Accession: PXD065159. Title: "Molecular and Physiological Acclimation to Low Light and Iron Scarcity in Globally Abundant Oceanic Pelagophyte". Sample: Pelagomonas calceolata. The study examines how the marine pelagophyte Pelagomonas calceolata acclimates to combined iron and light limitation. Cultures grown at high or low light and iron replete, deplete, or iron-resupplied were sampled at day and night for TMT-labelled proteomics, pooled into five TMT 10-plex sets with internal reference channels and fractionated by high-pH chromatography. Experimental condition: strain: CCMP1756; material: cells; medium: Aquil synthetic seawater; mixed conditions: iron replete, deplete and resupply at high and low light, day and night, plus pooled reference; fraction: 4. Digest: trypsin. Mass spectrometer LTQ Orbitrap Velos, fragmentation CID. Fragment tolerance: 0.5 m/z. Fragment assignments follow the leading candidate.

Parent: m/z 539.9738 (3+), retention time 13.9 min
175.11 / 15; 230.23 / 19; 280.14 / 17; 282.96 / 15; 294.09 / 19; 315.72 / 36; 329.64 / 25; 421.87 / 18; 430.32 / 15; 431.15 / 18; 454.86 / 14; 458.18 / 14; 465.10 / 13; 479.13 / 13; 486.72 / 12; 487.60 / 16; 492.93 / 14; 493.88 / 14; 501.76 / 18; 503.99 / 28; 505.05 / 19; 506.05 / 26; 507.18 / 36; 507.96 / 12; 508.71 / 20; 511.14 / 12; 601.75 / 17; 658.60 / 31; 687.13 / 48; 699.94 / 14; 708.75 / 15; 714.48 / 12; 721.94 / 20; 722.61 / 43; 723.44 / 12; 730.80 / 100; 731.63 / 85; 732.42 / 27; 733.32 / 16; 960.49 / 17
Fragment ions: 175.11 (y1 +R), 960.49 (y10), 421.87 (b4(2+)), 479.13 (b5(2+) +N), 507.18 (b6(2+) +G), 601.75 (b8(2+) +TS), 687.13 (b10(2+) +NG), 722.61 (b11(2+) +A), 658.60 (b9(2+) or b2)
Possible identities:
1) [+229.1629]-K[+229.1629]APSNGTSNGAR (99%)
Modified residues: a TMT 6/10/11-plex tag on the N-terminus and a TMT 6/10/11-plex tag on K1
Elemental formula: C61[13C]8H118N20[15N]2O22
Mass error: -0.3 ppm
Share of listed intensity explained: 25%
Bonds covered: 7 of 11
Precursor neutral mass: 1616.900 Da